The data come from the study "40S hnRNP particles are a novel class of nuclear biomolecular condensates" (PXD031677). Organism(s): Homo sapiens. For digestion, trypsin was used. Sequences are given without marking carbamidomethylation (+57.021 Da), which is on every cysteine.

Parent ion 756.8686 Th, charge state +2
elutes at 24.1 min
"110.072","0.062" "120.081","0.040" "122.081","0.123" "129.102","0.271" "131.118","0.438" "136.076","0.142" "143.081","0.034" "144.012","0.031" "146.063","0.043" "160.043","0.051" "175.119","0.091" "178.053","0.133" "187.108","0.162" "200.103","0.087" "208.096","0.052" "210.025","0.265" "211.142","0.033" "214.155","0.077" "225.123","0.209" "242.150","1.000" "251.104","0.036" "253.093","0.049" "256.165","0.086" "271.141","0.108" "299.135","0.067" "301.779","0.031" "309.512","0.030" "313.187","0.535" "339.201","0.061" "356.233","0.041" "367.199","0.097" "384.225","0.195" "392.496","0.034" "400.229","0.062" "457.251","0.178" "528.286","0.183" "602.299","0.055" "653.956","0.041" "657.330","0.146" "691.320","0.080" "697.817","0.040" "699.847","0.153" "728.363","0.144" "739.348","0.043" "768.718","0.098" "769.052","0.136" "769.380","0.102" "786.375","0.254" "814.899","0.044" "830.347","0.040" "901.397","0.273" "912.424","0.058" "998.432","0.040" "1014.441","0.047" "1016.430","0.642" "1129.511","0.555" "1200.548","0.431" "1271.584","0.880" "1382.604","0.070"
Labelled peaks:
187.108: y2 +PA
400.229: y4 +GR
457.251: y5 +G
528.286: y6 +A
657.330: y7 +E
786.375: y8 +E
901.397: y9 +D
1016.430: y10 +D
1129.511: y11 +L
1200.548: y12 +A
1271.584: y13 +A
242.150: b2 +LQ
313.187: b3 +A
384.225: b4 +A
1382.604: y14-NH3
691.320: y14-H2O²⁺
225.123: b2-NH3
367.199: b4-NH3
214.155: a2
143.081: int(AA)
200.103: int(QA)
256.165: int(AAL)
271.141: int(QAA)
Peptide call: LQAALDDEEAGGRPA
Confidence in the match: 0.99
Alternative assignments: none found
Mods: none
Elemental formula: C62H101N19O25
Calculated monoisotopic mass: 1511.7216 Da
Mass error: +0.7 ppm
Share of listed intensity explained: 67%
Backbone bonds with an ion: 11 of 14
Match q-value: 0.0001
From protein: Heterogeneous nuclear ribonucleoprotein U (HNRNPU, Q00839)
Protein's organism: Homo sapiens
Precursor neutral mass: 1511.723 Da